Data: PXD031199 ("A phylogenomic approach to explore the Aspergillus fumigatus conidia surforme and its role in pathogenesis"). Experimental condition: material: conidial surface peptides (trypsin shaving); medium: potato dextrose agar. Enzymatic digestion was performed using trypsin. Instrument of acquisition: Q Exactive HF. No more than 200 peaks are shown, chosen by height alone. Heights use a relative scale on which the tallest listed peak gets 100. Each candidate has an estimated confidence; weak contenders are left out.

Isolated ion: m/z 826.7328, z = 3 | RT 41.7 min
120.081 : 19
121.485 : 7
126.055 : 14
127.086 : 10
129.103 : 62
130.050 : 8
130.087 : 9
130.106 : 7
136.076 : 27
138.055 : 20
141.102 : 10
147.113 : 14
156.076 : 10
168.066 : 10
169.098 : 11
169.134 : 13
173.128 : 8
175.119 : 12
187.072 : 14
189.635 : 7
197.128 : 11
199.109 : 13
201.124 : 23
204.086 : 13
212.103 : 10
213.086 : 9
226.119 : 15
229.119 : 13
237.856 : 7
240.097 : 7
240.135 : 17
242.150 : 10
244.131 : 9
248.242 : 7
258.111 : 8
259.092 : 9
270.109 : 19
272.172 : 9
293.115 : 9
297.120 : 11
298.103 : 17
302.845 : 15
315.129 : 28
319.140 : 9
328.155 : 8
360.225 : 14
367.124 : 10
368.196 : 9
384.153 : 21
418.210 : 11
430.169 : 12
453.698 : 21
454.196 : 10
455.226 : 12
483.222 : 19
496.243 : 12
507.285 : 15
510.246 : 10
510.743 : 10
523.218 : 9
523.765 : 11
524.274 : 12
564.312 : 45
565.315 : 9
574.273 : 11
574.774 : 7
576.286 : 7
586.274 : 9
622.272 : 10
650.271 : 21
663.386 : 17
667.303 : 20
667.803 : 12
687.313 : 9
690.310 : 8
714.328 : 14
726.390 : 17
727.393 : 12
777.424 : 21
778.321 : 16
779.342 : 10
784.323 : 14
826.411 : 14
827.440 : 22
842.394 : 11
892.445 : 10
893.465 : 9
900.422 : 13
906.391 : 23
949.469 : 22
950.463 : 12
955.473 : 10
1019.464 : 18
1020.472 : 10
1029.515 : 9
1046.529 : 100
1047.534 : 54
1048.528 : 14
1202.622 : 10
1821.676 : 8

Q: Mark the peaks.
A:
147.113  y1 +K
360.225  y3 +NV
507.285  y4 +F
564.312  y5 +G
663.386  y6 +V
777.424  y7 +N
892.445  y8 +D
949.469  y9 +G
1046.529  y10 +P
523.765  y10²⁺
1202.622  y12 +GV
229.119  b2 +VE
650.271  b5 +M[Oxidation]HH
778.321  b6 +Q
906.391  b7 +Q
453.698  b7²⁺
1019.464  b8 +L
510.246  b8²⁺
574.273  b9²⁺ +Q
667.303  b11²⁺ +EG
129.103  y1-H2O
130.087  y1-NH3
1029.515  y10-NH3
586.274  b5-CH4SO
714.328  b6-CH4SO
955.473  b8-CH4SO
842.394  b15-H2O²⁺
201.124  a2
270.109  internal-PGD
297.120  internal-QEG-H2O
315.129  internal-QEG
319.140  internal-GFN
384.153  internal-PGDN
418.210  internal-NVGF
483.222  internal-PGDNV
120.081  imm(F)
130.106  y1-H2O isotope
454.196  b7²⁺ isotope
510.743  b8²⁺ isotope
565.315  y5 isotope
574.774  b9²⁺ isotope
667.803  b11²⁺ isotope
1020.472  b8 isotope
1047.534  y10 isotope
1048.528  y10 2nd isotope

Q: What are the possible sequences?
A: VEM[Oxidation]HHQQLQEGVPGDNVGFNVK (98%)

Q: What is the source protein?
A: Elongation factor 1-alpha (IFM46972_08365, A0A8H3PET7, Aspergillus udagawae), residues 325 to 346; the same sequence is also encoded elsewhere (other genes: 5).